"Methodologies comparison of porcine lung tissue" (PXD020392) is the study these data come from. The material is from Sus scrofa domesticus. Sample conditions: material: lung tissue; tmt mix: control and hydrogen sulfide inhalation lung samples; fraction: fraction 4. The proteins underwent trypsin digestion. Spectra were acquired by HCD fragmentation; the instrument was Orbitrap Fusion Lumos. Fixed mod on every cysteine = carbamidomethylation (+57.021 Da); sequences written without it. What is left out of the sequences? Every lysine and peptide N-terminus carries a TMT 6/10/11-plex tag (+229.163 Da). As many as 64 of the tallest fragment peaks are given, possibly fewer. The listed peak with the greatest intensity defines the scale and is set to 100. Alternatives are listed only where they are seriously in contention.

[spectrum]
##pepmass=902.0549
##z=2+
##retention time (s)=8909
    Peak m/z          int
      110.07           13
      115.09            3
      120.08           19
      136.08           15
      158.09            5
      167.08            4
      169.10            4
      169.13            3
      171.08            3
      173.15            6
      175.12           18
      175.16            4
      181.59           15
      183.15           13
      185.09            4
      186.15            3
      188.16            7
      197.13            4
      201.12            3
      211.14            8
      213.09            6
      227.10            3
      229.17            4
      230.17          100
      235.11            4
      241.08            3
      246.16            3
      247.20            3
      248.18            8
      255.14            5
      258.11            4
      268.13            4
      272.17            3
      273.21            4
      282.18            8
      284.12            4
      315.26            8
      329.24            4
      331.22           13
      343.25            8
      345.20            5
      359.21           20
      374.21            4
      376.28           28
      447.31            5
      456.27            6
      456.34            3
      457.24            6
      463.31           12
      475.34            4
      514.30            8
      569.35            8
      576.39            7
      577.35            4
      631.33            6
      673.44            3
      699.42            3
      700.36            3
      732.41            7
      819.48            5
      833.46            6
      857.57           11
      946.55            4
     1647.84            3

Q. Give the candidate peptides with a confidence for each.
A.
* EPIYTLPAIISK: confident

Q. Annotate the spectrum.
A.
| m/z | ion |
|---|---|
| 376.28 | y1 |
| 463.31 | y2 |
| 576.39 | y3 |
| 857.57 | y6 |
| 359.21 | b1 |
| 456.27 | b2 |
| 569.35 | b3 |
| 732.41 | b4 |
| 833.46 | b5 |
| 946.55 | b6 |
| 331.22 | a1 |
| 282.18 | internal LPA |
| 374.21 | internal PIY |
| 136.08 | immonium Y |
| 230.17 | cleaved tag |

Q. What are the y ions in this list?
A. y1, y2, y3 and y6.

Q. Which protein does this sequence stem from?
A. Rho GTPase-activating protein 42 (ARHGAP42, A0A4X1TNZ1), residues 373 to 384; number of other genes with the same peptide: 6.

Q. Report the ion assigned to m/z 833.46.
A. The annotation at m/z 833.46 is b5, which stands for the first 5 residues (EPIYT), charge 1+.

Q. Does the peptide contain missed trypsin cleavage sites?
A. The peptide contains none.